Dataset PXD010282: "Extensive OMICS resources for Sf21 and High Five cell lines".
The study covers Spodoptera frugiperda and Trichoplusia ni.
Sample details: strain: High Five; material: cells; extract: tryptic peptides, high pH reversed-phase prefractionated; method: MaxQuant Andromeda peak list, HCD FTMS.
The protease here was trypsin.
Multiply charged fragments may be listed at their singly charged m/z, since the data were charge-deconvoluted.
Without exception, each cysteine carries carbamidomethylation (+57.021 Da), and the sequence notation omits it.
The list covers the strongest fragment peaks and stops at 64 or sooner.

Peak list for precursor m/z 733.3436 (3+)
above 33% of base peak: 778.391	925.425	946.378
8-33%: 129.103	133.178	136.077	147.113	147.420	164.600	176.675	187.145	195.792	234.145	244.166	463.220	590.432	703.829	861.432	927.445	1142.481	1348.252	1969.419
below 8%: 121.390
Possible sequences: {"IGDSSGNEADITLM[Oxidation]GSDTAISK": "60%"}
Observed mass: 2197.009 Da
Interpreted peaks:
y1-H2O	129.103
y1	147.113
y2	234.145
y9++	463.220
y8	778.391
y9-CH4SO	861.432
y9	925.425
b10	946.378
b12-H2O	1142.481